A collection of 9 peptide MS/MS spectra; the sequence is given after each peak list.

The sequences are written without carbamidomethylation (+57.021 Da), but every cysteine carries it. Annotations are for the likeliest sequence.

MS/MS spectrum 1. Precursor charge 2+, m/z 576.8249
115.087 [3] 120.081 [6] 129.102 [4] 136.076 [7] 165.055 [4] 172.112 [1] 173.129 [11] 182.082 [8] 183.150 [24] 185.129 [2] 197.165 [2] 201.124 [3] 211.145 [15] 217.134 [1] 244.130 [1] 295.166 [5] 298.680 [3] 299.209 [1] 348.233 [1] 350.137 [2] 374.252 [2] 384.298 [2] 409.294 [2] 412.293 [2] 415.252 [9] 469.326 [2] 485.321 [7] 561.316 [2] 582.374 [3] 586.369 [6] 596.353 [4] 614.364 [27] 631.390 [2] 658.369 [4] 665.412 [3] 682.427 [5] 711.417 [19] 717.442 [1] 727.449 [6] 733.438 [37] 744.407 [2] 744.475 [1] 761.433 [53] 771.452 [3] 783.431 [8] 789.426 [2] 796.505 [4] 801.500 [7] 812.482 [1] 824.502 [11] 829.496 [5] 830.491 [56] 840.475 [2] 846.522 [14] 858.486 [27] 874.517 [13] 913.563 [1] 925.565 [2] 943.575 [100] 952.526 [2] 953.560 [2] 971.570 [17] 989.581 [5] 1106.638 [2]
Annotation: 182.082 -> y1; 295.166 -> y2; 952.526 -> y7; 201.124 -> b2; 485.321 -> b4; 614.364 -> b5; 761.433 -> b6; 858.486 -> b7; 971.570 -> b8; 596.353 -> b5-H2O; 298.680 -> b5-H2O 2+; 744.407 -> b6-NH3; 840.475 -> b7-H2O; 953.560 -> b8-H2O; 173.129 -> a2; 586.369 -> a5; 733.438 -> a6; 830.491 -> a7; 943.575 -> a8; 561.316 -> internal RKEF; 120.081 -> Imm-F; 136.076 -> Imm-Y
Match: SIRKEFPLY (confidence 99%)
Mass error: +1.2 ppm; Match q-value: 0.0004; Source protein: Large ribosomal subunit protein bL9m (mrpl-9, Q95X39); Residues: 243-251; Species: Caenorhabditis elegans

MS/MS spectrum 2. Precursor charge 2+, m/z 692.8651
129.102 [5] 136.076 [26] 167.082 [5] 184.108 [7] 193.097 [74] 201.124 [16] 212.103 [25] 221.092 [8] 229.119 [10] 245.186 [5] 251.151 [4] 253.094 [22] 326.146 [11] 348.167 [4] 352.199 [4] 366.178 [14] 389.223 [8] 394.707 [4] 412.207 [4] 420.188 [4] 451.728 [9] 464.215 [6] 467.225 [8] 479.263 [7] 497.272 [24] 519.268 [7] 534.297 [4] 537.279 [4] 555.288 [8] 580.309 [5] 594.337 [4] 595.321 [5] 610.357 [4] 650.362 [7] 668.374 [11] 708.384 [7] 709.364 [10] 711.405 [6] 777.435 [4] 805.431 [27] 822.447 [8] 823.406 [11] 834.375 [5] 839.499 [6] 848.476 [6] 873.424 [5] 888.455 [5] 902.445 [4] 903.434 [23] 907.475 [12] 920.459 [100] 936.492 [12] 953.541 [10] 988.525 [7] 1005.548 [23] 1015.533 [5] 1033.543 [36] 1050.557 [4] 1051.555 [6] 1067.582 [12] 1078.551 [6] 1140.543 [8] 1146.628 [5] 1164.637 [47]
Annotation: 245.186 -> y2; 497.272 -> y4; 610.357 -> y5; 711.405 -> y6; 839.499 -> y7; 953.541 -> y8; 1067.582 -> y9; 534.297 -> y9 2+; 1164.637 -> y10; 221.092 -> b2; 888.455 -> b8; 1140.543 -> b10; 479.263 -> y4-H2O; 1050.557 -> y9-NH3; 1146.628 -> y10-H2O; 193.097 -> a2; 326.146 -> internal PNN; 352.199 -> internal TIH; 366.178 -> internal IHD; 467.225 -> internal TIHD; 555.288 -> internal PNNKT; 668.374 -> internal PNNKTI; 136.076 -> Imm-Y
Match: GYPNNKTIHDLL (confidence 99%)
Mass error: +0.7 ppm; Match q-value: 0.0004; Source protein: Large ribosomal subunit protein uL30 (rpl-7, O01802); Residues: 139-150; Species: Caenorhabditis elegans

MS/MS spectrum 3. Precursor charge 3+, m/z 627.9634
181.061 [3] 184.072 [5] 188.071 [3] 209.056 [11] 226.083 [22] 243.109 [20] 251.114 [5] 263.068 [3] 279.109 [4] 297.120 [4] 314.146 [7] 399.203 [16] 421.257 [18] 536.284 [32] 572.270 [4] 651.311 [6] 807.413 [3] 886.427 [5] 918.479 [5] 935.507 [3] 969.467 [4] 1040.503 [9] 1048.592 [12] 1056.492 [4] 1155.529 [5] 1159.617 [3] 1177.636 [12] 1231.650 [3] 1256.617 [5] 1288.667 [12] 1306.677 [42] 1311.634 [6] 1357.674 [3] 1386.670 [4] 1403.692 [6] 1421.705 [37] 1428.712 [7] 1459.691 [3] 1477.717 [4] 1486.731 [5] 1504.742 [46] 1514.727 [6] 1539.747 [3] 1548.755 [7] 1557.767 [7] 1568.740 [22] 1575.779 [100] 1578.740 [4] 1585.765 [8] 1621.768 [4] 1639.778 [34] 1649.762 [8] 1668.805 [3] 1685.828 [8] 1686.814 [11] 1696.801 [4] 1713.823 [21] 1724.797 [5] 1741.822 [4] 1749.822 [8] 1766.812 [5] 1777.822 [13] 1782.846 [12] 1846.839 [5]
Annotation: 421.257 -> y3; 536.284 -> y4; 651.311 -> y5; 807.413 -> y6; 935.507 -> y7; 1048.592 -> y8; 1177.636 -> y9; 1306.677 -> y10; 1421.705 -> y11; 1568.740 -> y12; 1639.778 -> y13; 243.109 -> b2; 314.146 -> b3; 918.479 -> y7-NH3; 1159.617 -> y9-H2O; 1288.667 -> y10-H2O; 1403.692 -> y11-H2O; 1504.742 -> y12-CH4SO; 1575.779 -> y13-CH4SO; 1621.768 -> y13-H2O; 1749.822 -> y14-H2O; 226.083 -> b2-NH3; 297.120 -> b3-NH3
Match: NQAM[Oxidation]DEEIKRDDRVF (confidence 99%)
Mass error: -0.2 ppm; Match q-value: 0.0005; Source protein: Pyruvate dehydrogenase E1 component subunit beta, mitochondrial (pdhb-1, O44451); Residues: 32-46; Species: Caenorhabditis elegans

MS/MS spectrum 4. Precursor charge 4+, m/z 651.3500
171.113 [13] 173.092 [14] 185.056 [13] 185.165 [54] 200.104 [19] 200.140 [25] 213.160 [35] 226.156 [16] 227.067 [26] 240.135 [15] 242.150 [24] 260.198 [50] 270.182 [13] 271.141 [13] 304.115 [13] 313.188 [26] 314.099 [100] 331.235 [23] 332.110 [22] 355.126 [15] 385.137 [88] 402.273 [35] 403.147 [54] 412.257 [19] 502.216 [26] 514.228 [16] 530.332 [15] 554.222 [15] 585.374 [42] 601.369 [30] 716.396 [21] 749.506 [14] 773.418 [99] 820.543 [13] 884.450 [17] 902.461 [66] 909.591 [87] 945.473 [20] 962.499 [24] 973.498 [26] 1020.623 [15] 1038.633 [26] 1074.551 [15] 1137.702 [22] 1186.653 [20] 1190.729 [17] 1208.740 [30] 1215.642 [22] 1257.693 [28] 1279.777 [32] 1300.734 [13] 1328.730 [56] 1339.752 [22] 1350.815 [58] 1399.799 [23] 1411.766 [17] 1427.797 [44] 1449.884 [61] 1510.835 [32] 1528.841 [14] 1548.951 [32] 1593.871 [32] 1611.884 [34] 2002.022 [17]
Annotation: 260.198 -> y2; 331.235 -> y3; 402.273 -> y4; 530.332 -> y5; 601.369 -> y6; 716.396 -> y7; 773.418 -> y8; 902.461 -> y9; 973.498 -> y10; 1074.551 -> y11; 213.160 -> b2; 945.473 -> b8; 1186.653 -> b10; 1257.693 -> b11; 1328.730 -> b12; 1427.797 -> b13; 1528.841 -> b14; 2002.022 -> b19; 884.450 -> y9-H2O; 1510.835 -> b14-H2O; 1611.884 -> b15-H2O; 185.165 -> a2; 1300.734 -> a12; 1399.799 -> a13; 242.150 -> internal AAV; 271.141 -> internal AQA
Match: LVEKAEQM[Oxidation]KIAAVTTAEGDAQAAKL (confidence 99%)
Mass error: +1.0 ppm; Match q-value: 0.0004; Source protein: Mitochondrial prohibitin complex protein 1 (phb-1, Q9BKU4); Residues: 202-226; Species: Caenorhabditis elegans

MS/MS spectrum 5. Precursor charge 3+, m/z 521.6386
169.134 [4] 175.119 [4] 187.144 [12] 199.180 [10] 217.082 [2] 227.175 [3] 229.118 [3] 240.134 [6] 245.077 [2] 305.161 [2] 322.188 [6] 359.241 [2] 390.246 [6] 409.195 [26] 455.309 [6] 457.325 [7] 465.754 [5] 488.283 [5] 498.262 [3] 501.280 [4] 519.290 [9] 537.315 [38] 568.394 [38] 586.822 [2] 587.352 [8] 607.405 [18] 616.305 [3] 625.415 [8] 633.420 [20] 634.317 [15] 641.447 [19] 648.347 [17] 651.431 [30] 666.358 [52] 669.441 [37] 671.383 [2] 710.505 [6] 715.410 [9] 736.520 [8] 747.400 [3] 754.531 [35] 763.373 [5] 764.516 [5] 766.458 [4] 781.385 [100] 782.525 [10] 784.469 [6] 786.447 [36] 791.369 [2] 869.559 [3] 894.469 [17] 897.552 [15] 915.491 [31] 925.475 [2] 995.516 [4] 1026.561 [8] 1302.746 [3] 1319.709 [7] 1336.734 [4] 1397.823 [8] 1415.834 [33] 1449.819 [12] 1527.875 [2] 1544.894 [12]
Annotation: 322.188 -> y2; 537.315 -> y4; 666.358 -> y5; 781.385 -> y6; 894.469 -> y7; 995.516 -> y8; 498.262 -> y8 2+; 1336.734 -> y11; 1449.819 -> y12; 227.175 -> b2; 568.394 -> b5; 669.441 -> b6; 782.525 -> b7; 897.552 -> b8; 1397.823 -> b12; 305.161 -> y2-NH3; 648.347 -> y5-H2O; 763.373 -> y6-H2O; 1319.709 -> y11-NH3; 651.431 -> b6-H2O; 764.516 -> b7-H2O; 199.180 -> a2; 641.447 -> a6; 754.531 -> a7; 869.559 -> a8; 217.082 -> internal ES; 229.118 -> internal ID; 245.077 -> internal DE; 455.309 -> internal IRGK; 501.280 -> internal ESKR
Match: IIRGKTIDESKRF (confidence 99%)
Mass error: -0.0 ppm; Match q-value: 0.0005; Source protein: 32 kDa beta-galactoside-binding lectin lec-3 (lec-3, Q09581); Residues: 26-38; Species: Caenorhabditis elegans

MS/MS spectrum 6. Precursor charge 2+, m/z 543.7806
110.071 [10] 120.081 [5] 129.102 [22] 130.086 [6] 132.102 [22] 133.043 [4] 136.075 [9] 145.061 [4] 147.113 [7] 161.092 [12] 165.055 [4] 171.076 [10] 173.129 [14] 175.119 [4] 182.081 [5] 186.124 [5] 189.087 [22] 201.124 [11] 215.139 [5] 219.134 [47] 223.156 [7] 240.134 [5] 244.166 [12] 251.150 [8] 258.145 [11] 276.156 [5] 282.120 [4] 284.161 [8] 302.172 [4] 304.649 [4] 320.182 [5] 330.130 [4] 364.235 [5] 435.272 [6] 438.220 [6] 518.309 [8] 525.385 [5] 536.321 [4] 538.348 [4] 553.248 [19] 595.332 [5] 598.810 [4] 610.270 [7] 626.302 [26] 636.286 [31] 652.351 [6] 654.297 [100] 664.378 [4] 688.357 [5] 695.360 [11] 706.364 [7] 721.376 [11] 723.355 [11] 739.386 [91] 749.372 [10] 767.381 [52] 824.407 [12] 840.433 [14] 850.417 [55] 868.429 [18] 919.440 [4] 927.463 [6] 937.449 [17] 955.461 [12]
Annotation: 132.102 -> y1; 219.134 -> y2; 320.182 -> y3; 145.061 -> b2; 282.120 -> b3; 438.220 -> b4; 553.248 -> b5; 654.297 -> b6; 767.381 -> b7; 868.429 -> b8; 955.461 -> b9; 201.124 -> y2-H2O; 302.172 -> y3-H2O; 636.286 -> b6-H2O; 749.372 -> b7-H2O; 850.417 -> b8-H2O; 937.449 -> b9-H2O; 626.302 -> a6; 739.386 -> a7; 840.433 -> a8; 927.463 -> a9; 161.092 -> internal TS-CO; 171.076 -> internal TS-H2O; 189.087 -> internal TS; 215.139 -> internal TI; 110.071 -> Imm-H
Match: SGHRDTITSL (confidence 99%)
Mass error: +0.1 ppm; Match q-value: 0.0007; Source protein: WD_REPEATS_REGION domain-containing protein (snrp-40.2, O02097); Residues: 202-211; Species: Caenorhabditis elegans

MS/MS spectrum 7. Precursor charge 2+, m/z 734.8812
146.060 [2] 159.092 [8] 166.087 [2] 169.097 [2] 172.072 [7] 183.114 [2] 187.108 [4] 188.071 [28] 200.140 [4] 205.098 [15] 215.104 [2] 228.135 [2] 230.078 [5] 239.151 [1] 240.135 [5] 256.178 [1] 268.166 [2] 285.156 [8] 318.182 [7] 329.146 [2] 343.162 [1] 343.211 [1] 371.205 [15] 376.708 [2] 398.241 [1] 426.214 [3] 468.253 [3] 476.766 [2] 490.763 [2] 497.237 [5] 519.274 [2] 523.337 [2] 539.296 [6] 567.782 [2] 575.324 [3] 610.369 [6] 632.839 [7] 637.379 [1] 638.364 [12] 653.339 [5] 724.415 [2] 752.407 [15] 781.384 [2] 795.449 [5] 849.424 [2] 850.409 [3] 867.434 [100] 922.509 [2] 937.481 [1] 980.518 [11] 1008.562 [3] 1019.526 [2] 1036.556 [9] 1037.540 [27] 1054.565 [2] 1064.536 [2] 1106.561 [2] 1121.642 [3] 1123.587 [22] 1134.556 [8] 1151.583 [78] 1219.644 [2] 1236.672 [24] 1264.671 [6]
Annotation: 205.098 -> y1; 318.182 -> y2; 215.104 -> b2; 371.205 -> b3; 468.253 -> b4; 539.296 -> b5; 638.364 -> b6; 752.407 -> b7; 376.708 -> b7 2+; 867.434 -> b8; 980.518 -> b9; 490.763 -> b9 2+; 1037.540 -> b10; 519.274 -> b10 2+; 1151.583 -> b11; 1264.671 -> b12; 632.839 -> b12 2+; 849.424 -> b8-H2O; 850.409 -> b8-NH3; 1019.526 -> b10-H2O; 1134.556 -> b11-NH3; 567.782 -> b11-NH3 2+; 187.108 -> a2; 343.211 -> a3; 610.369 -> a6; 724.415 -> a7; 1123.587 -> a11; 1236.672 -> a12; 169.097 -> internal PA; 172.072 -> internal GN; 200.140 -> internal NI-CO; 228.135 -> internal NI; 230.078 -> internal ND; 256.178 -> internal VR; 268.166 -> internal PAV; 285.156 -> internal AVN; 329.146 -> internal VND; 343.162 -> internal NDI; 398.241 -> internal IGNI; 497.237 -> internal PAVND; 159.092 -> Imm-W
Match: DVRPAVNDIGNIW (confidence 99%)
Mass error: +0.6 ppm; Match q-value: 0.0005; Source protein: Probable holocytochrome-c-type synthase (cchl-1, P53703); Residues: 235-247; Species: Caenorhabditis elegans

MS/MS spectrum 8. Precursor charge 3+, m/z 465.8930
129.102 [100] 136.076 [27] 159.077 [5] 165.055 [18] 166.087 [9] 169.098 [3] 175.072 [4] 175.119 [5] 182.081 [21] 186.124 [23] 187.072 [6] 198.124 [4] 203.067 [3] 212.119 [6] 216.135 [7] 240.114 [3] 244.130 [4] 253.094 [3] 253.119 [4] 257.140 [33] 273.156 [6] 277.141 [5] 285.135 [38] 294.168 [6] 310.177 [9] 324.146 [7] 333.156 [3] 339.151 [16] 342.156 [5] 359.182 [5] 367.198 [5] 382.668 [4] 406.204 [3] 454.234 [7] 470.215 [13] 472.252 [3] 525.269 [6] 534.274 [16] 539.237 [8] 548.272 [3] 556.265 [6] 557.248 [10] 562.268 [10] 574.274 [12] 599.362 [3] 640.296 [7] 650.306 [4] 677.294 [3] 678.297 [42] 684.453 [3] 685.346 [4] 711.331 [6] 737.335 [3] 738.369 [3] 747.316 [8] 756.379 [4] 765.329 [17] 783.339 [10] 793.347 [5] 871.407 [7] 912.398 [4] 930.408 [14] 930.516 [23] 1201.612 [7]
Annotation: 182.081 -> y1; 310.177 -> y2; 367.198 -> y3; 454.234 -> y4; 525.269 -> y5; 640.296 -> y6; 711.331 -> y7; 285.135 -> b2; 342.156 -> b3; 470.215 -> b4; 557.248 -> b5; 685.346 -> b6; 756.379 -> b7; 871.407 -> b8; 324.146 -> b3-H2O; 539.237 -> b5-H2O; 738.369 -> b7-H2O; 257.140 -> a2; 273.156 -> internal SGK; 333.156 -> internal FGQ; 136.076 -> Imm-Y
Match: HFGQSKADASGKY (confidence 99%)
Mass error: -0.5 ppm; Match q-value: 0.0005; Source protein: Ig-like domain-containing protein (zig-11, Q9BPN5); Residues: 101-113; Species: Caenorhabditis elegans

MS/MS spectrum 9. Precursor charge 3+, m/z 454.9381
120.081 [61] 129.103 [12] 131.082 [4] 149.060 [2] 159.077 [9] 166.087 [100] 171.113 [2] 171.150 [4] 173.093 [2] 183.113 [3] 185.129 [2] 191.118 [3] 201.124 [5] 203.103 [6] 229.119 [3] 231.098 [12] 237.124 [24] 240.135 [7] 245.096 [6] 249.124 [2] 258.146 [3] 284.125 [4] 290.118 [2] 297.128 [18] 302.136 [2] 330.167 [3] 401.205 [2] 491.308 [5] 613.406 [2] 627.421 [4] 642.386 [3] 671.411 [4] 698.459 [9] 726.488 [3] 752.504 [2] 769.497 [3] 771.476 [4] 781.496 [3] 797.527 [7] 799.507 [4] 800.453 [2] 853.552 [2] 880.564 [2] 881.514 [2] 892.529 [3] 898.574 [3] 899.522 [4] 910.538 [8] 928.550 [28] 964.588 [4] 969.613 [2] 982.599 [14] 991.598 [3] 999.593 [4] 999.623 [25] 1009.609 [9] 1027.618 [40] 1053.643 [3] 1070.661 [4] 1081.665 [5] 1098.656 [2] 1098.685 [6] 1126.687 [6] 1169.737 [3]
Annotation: 166.087 -> y1; 237.124 -> y2; 258.146 -> b2; 627.421 -> b5; 698.459 -> b6; 799.507 -> b7; 928.550 -> b8; 1027.618 -> b9; 1126.687 -> b10; 240.135 -> b2-H2O; 781.496 -> b7-H2O; 910.538 -> b8-H2O; 1009.609 -> b9-H2O; 999.623 -> a9; 1098.685 -> a10; 171.113 -> internal VA; 173.093 -> internal AT; 185.129 -> internal LA; 201.124 -> internal EV-CO; 203.103 -> internal TE-CO; 229.119 -> internal EV; 231.098 -> internal TE; 284.125 -> internal ATE-H2O; 302.136 -> internal ATE; 330.167 -> internal TEV; 401.205 -> internal ATEV; 120.081 -> Imm-F
Match: KEKKLATEVVAF (confidence 99%)
Mass error: +0.5 ppm; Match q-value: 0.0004; Source protein: Electron transfer flavoprotein subunit beta (etfb-1, Q9TXI4); Residues: 50-61; Species: Caenorhabditis elegans

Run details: The sample material stems from Caenorhabditis elegans. The study asks whether the disordered C-terminal domain of the synaptonemal complex protein SYP-4 carries phosphorylation sites that regulate meiotic crossovers in C. elegans. HA-tagged SYP-4 was immunoprecipitated from meiotic nuclei of synchronised young adults (three biological replicates; two trypsin-digested, one chymotrypsin-digested) and analysed for phosphosites. There are no treatment or genotype comparisons. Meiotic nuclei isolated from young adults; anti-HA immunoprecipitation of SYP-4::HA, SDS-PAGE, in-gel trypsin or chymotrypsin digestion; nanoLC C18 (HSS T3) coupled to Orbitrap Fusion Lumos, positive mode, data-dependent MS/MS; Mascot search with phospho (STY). Peptides were produced with chymotrypsin as the protease.